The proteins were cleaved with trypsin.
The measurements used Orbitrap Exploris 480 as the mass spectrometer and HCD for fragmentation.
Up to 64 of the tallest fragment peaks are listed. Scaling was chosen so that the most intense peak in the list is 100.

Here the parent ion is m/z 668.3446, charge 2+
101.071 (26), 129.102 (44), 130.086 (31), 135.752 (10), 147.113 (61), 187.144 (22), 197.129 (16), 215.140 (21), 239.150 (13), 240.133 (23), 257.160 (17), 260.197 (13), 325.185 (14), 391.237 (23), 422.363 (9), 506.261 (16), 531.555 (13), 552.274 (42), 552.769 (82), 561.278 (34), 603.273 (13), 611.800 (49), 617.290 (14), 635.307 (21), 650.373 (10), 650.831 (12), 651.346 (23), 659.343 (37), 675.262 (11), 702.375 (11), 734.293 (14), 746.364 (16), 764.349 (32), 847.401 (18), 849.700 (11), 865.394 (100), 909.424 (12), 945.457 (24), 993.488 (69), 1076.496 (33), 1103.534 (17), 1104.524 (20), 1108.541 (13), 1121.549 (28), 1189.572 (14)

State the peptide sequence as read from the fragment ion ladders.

The precursor ion at m/z 668.3446 carries charge 2+, so its neutral mass is 1334.675 Da.

Stepping through the y ions from the C-terminus, beginning from water plus a proton (19.018):
y1 147.113: +128.095 = K
y2 260.197: +113.084 = L/I
y3 391.237: +131.040 = M
y4 506.261: +115.024 = D
y5 635.307: +129.046 = E
y6 764.349: +129.042 = E
y7 865.394: +101.045 = T
y8 993.488: +128.094 = K
y9 1121.549: +128.061 = Q
From the final y ion to the full peptide (MH+): 214.13 = possibly L/I + T (order not shown)

The b ions, taken from the N-terminus, build up from a proton (1.007):
b2 215.140: +214.133 = possibly L/I + T (order not shown)
b? 945.457: +730.317 = unidentified residues
b? 1076.496: +131.039 = M
b? 1189.572: +113.076 = L/I
Mass difference, last b ion to MH+ minus H2O: 128.10 = K

That gives [214.133 Da]QKTEEDMLK; these steps do not settle the rest. Read L as L or I.

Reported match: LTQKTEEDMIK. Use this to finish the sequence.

LT accounts for the 214.133 gap (calc. 214.132).
Peptide mass: 1334.675 Da (calculated).

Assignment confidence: 99%
Fragment assignments: 101.071 -> imm. Q, 129.102 -> y1-H2O, 130.086 -> y1-NH3, 147.113 -> y1, 187.144 -> a2, 197.129 -> b2-H2O, 215.140 -> b2, 257.160 -> int. QK, 260.197 -> y2, 325.185 -> b3-H2O, 391.237 -> y3, 506.261 -> y4, 552.274 -> y9-H2O^2, 552.769 -> y9-NH3^2, 561.278 -> y9^2, 611.800 -> y10^2, 617.290 -> y5-H2O, 635.307 -> y5, 659.343 -> parent-H2O^2, 764.349 -> y6, 865.394 -> y7, 945.457 -> b8, 993.488 -> y8, 1076.496 -> b9, 1103.534 -> y9-H2O, 1104.524 -> y9-NH3, 1121.549 -> y9, 1189.572 -> b10